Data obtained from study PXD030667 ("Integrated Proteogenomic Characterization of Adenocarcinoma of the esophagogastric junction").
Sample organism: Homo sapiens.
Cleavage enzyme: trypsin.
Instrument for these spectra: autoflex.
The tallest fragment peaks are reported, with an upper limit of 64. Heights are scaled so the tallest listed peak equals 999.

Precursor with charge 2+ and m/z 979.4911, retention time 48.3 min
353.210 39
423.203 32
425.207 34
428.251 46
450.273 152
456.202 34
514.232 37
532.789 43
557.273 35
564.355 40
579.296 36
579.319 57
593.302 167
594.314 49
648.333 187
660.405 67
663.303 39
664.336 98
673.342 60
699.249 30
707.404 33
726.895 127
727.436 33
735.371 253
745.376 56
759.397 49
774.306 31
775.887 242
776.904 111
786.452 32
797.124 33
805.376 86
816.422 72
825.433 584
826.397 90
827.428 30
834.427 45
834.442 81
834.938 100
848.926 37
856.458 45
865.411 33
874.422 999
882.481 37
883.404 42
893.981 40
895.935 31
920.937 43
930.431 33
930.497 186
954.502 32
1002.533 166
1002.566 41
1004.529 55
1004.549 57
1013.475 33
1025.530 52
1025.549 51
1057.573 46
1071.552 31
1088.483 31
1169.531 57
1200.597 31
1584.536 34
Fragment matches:
593.302 → y5
664.336 → y6 +A
735.371 → y7 +A
834.442 → y8 +V
1002.533 → y10 +PA
1169.531 → y11 +S(+79.97)
874.422 → y17++
660.405 → b7
1071.552 → y11-H3PO4
1200.597 → y12-H3PO4
776.904 → y16-H3PO4++
825.433 → y17-H3PO4++
865.411 → y17-H2O++
930.497 → p-H3PO4++
450.273 → PPAAI internal
Sequence: PLPPAAIES(+79.97)PAVAAPAYSR
Est. probability: 99%
Molecular formula: C86H137N22O28P; Monoisotopic mass: 1956.9710 Da; Mass error: -1.7 ppm; Share of listed intensity explained: 54%; Measured neutral mass: 1956.968 Da